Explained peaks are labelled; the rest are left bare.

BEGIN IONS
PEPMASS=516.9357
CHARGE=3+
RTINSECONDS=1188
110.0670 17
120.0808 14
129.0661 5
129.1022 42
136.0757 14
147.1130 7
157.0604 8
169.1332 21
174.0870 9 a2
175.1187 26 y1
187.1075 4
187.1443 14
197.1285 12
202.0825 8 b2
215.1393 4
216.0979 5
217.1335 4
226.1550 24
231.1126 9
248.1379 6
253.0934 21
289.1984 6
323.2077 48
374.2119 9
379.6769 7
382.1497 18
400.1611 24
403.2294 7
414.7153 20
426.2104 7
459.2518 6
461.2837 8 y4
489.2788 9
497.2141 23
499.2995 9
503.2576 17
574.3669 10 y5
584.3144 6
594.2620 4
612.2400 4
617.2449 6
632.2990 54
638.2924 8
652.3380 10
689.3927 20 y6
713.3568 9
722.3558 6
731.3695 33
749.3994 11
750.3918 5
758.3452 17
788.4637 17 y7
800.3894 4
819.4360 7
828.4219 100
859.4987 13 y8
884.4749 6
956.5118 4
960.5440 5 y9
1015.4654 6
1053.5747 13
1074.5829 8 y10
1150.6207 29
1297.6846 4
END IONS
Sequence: NSSSVNTAVDLSAKR
Confidence in the match: very likely
Modifications: none | Chemical formula: C62H109N21O25 | Theoretical neutral mass: 1547.7903 Da | Precursor mass error: -3.3 ppm | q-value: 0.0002 | Protein's organism: Sordaria macrospora | Observed mass: 1547.785 Da
Looks chimeric with: HDFPPKPVEEAQR, 3+, precursor 517.26. Ions: b2 = 253.0934; y3 = 374.2119; b3 = 400.1611; b4 = 497.2141; y4 = 503.2576; b5 = 594.2620; y5 = 632.2990; y6 = 731.3695; y7 = 828.4219; y8 = 956.5118; y9 = 1053.5747; y10 = 1150.6207; y11 = 1297.6846

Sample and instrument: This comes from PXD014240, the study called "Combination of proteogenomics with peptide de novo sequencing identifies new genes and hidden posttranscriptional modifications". Sample origin: Sordaria macrospora. Experimental condition: strain: R19027 (wild type); genotype: wild type; genome: PRJNA391581; material: mycelium; time: 7 days; medium: BMM liquid medium; method: trypsin digestion, pH 8. Proteins were proteolysed with trypsin.